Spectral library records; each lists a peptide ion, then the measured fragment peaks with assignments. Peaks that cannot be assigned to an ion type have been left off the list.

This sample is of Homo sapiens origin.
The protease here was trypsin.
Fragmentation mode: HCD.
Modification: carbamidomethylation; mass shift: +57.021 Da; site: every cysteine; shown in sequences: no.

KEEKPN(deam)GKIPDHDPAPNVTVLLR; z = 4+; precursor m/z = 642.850
110.0715; 3054 (immonium H)
158.0921; 1368 (y1-NH3)
175.1188; 8501 (y1)
240.1339; 8367 (b2-H2O)
258.1450; 2183 (b2)
266.1503; 1390 (int(PAP))
350.1465; 1925 (int(PDH))
355.6706; 1355 (b6-NH3^2+)
364.1857; 1707 (b6^2+)
369.1760; 1449 (b3-H2O)
387.1872; 1620 (b3)
398.2054; 1576 (int(KPN(deam)G))
401.2871; 3817 (y3)
456.2863; 1597 (y8^2+)
465.1730; 4902 (int(PDHD))
497.2494; 1460 (b13^3+)
500.3539; 5000 (y4)
515.2846; 3012 (b4)
601.4025; 10000 (y5)
700.4694; 4844 (y6)
727.3647; 2435 (b6)
745.3645; 1705 (b13^2+)
814.5121; 4110 (y7)
911.5670; 9893 (y8)
1079.6558; 5187 (y10)
Estimated probability: 0.99

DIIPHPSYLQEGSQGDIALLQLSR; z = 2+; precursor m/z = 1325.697
110.0715; 846 (immonium H)
136.0755; 491 (immonium Y)
175.1188; 1323 (y1)
201.1232; 985 (a2)
207.1239; 2812 (int(PH-CO))
229.1182; 1732 (b2)
235.1188; 3741 (int(PH))
262.1507; 523 (y2)
342.2014; 717 (b3)
375.2351; 436 (y3)
439.2556; 663 (b4)
503.2934; 833 (y4)
548.3191; 724 (a5)
576.3136; 3035 (b5)
616.3779; 714 (y5)
695.3521; 458 (int(PHPSYL))
729.4574; 594 (y6)
800.4995; 689 (y7)
913.5829; 2136 (y8)
923.4624; 503 (b8)
1029.5326; 403 (y19-NH3^2+)
1036.5471; 438 (b9)
1038.0416; 3085 (y19^2+)
1085.6346; 744 (y10)
1106.5715; 544 (y20^2+)
1146.0858; 535 (y21-H2O^2+)
1146.5890; 833 (b10-H2O)
1155.0975; 10000 (y21^2+)
1164.6000; 458 (b10)
1211.6450; 726 (y22^2+)
1212.1399; 1220 (y22^2+ isotope)
1213.6863; 322 (y11)
1268.1823; 769 (y23^2+)
1293.6481; 603 (b11)
1300.7250; 310 (y12)
1316.7015; 794 (parent-H2O^2+)
1317.1891; 2217 (parent-NH3^2+)
1357.7460; 1585 (y13)
1486.7908; 824 (y14)
1614.8456; 845 (y15)
1727.9305; 720 (y16)
1737.8025; 558 (b16)
1978.0216; 411 (y18)
2075.0793; 2921 (y19)
Estimated probability: 0.99

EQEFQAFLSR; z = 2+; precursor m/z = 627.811
120.0811; 6602 (immonium F)
158.0928; 821 (y1-NH3)
175.1192; 3000 (y1)
200.1034; 672 (int(QA))
201.1238; 1077 (int(LS))
240.0982; 8560 (b2-H2O)
241.0806; 969 (b2-NH3)
258.1097; 1251 (b2)
262.1517; 2559 (y2)
276.1357; 917 (int(FQ))
369.1412; 6201 (b3-H2O)
375.2349; 2891 (y3)
516.2088; 746 (b4-H2O)
522.3048; 5493 (y4)
593.3432; 10000 (y5)
704.3736; 933 (y6-NH3)
715.3034; 1003 (b6-H2O)
721.3994; 7549 (y6)
868.4689; 5396 (y7)
997.5101; 6602 (y8)
Estimated probability: 0.99